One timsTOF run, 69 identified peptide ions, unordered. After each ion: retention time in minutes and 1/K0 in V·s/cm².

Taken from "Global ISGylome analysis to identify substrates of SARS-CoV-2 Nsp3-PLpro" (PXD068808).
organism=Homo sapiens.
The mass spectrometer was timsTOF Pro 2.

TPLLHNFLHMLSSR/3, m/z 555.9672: 42.9 min, 1/K0 0.797
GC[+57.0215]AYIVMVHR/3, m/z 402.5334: 29.0 min, 1/K0 0.716
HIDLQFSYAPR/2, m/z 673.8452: 34.2 min, 1/K0 0.937
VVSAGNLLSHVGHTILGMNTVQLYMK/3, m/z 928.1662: 47.7 min, 1/K0 1.073
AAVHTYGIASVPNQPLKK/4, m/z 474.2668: 27.6 min, 1/K0 0.797
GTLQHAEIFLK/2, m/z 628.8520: 31.9 min, 1/K0 0.939
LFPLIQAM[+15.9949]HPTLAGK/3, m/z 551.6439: 38.1 min, 1/K0 0.833
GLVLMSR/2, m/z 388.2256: 30.8 min, 1/K0 0.739
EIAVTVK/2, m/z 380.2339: 24.2 min, 1/K0 0.711
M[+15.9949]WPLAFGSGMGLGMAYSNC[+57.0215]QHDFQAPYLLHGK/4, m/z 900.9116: 47.1 min, 1/K0 1.041
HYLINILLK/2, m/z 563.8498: 40.6 min, 1/K0 0.893
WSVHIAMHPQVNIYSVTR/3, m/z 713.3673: 38.0 min, 1/K0 0.880
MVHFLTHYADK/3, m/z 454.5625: 27.3 min, 1/K0 0.744
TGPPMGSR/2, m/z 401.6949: 17.5 min, 1/K0 0.708
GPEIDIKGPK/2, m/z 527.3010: 26.0 min, 1/K0 0.832
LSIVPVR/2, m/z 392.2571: 31.9 min, 1/K0 0.733
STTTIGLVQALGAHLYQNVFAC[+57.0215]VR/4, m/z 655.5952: 55.1 min, 1/K0 0.884
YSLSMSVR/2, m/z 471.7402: 30.6 min, 1/K0 0.783
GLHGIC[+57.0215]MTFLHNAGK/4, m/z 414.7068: 33.9 min, 1/K0 0.732
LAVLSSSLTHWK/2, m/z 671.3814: 36.3 min, 1/K0 1.001
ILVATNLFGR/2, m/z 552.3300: 40.7 min, 1/K0 0.851
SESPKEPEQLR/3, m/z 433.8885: 19.2 min, 1/K0 0.732
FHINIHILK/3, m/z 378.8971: 34.4 min, 1/K0 0.714
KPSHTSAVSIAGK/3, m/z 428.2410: 16.2 min, 1/K0 0.724
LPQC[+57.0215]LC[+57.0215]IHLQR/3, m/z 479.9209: 33.4 min, 1/K0 0.767
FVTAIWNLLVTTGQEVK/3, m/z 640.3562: 55.1 min, 1/K0 0.908
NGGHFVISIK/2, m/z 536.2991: 30.1 min, 1/K0 0.853
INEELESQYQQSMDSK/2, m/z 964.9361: 29.2 min, 1/K0 1.051
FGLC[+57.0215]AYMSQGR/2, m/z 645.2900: 35.6 min, 1/K0 0.899
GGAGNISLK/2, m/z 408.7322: 22.3 min, 1/K0 0.727
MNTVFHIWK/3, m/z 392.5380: 36.4 min, 1/K0 0.713
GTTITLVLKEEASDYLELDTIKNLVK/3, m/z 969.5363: 49.9 min, 1/K0 1.141
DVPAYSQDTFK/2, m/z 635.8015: 29.1 min, 1/K0 0.882
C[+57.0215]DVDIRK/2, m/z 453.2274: 17.3 min, 1/K0 0.759
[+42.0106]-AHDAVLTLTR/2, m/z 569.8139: 29.6 min, 1/K0 0.849
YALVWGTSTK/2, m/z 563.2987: 35.2 min, 1/K0 0.842
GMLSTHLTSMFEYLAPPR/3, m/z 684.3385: 47.1 min, 1/K0 0.852
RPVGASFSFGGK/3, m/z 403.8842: 28.3 min, 1/K0 0.718
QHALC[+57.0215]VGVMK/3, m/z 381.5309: 25.2 min, 1/K0 0.710
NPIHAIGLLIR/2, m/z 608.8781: 38.7 min, 1/K0 0.904
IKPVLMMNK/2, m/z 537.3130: 28.2 min, 1/K0 0.831
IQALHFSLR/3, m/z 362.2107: 34.4 min, 1/K0 0.741
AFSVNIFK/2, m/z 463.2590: 39.5 min, 1/K0 0.774
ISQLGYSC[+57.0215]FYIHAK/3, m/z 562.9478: 35.2 min, 1/K0 0.821
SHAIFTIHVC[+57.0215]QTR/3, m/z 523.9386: 28.9 min, 1/K0 0.816
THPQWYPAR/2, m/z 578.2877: 24.8 min, 1/K0 0.869
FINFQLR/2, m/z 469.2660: 38.0 min, 1/K0 0.797
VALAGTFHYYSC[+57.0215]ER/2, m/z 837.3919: 32.1 min, 1/K0 1.061
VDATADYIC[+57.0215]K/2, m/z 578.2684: 25.8 min, 1/K0 0.839
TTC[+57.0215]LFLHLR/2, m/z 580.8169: 35.3 min, 1/K0 0.874
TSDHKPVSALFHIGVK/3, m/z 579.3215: 31.2 min, 1/K0 0.840
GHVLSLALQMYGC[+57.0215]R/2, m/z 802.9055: 38.3 min, 1/K0 1.009
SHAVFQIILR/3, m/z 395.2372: 37.4 min, 1/K0 0.756
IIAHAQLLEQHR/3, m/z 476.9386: 24.4 min, 1/K0 0.768
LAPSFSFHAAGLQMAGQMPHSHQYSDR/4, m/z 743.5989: 35.6 min, 1/K0 0.973
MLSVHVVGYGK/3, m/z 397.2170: 30.2 min, 1/K0 0.775
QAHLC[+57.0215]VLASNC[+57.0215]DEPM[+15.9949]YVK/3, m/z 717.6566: 30.7 min, 1/K0 0.862
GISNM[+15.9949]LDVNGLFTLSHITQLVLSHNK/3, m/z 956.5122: 53.6 min, 1/K0 1.155
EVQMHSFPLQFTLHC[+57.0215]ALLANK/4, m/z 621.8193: 43.5 min, 1/K0 0.889
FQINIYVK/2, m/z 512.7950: 38.3 min, 1/K0 0.839
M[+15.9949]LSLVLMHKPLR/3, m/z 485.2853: 32.7 min, 1/K0 0.779
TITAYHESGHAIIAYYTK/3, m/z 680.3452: 30.7 min, 1/K0 0.860
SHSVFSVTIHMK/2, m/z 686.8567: 30.7 min, 1/K0 0.973
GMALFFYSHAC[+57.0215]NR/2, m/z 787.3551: 37.4 min, 1/K0 1.045
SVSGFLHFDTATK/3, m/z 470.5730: 35.7 min, 1/K0 0.765
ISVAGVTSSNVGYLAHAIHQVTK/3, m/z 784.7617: 41.1 min, 1/K0 0.958
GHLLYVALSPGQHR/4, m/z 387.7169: 30.1 min, 1/K0 0.727
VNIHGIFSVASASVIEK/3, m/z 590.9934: 40.9 min, 1/K0 0.809
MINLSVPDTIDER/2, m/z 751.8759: 38.8 min, 1/K0 0.975